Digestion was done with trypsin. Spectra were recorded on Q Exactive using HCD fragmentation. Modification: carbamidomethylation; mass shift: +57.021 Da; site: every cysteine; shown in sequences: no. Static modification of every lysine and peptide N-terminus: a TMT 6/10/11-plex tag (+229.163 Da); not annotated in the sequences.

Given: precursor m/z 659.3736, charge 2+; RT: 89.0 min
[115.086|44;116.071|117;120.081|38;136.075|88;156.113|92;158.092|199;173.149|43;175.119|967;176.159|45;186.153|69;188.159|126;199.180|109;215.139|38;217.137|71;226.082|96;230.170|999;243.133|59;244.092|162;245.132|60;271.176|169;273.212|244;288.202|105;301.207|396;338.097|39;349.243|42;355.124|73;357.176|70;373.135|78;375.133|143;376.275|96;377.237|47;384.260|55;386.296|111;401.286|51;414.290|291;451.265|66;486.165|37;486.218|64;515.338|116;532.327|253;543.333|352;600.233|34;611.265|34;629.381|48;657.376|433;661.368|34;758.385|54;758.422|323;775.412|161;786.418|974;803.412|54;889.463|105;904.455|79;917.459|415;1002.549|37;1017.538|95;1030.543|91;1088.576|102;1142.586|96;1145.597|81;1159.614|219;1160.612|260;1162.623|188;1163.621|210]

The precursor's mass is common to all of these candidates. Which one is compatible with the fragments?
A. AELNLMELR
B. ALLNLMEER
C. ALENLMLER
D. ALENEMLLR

D, that is, ALENEMLLR.

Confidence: very high, 99%
Ions assigned: 158.092 [y1-NH3], 175.119 [y1], 215.139 [int(LE-CO)], 217.137 [int(ML-CO)], 226.082 [int(EN-H2O)], 230.170 [intact tag], 243.133 [int(LE)], 244.092 [int(EN)], 245.132 [int(ML)], 271.176 [y2-NH3], 273.212 [a1], 288.202 [y2], 301.207 [b1], 355.124 [int(ENE-H2O)], 357.176 [int(LEN)], 373.135 [int(ENE)], 375.133 [int(NEM)], 384.260 [y3-NH3], 386.296 [a2], 401.286 [y3], 414.290 [b2], 486.218 [int(LENE)], 515.338 [a3], 532.327 [y4], 543.333 [b3], 629.381 [a4], 657.376 [b4], 661.368 [y5], 758.385 [y6-NH3], 758.422 [a5], 775.412 [y6], 786.418 [b5], 889.463 [a6], 904.455 [y7], 917.459 [b6], 1002.549 [a7], 1017.538 [y8], 1030.543 [b7]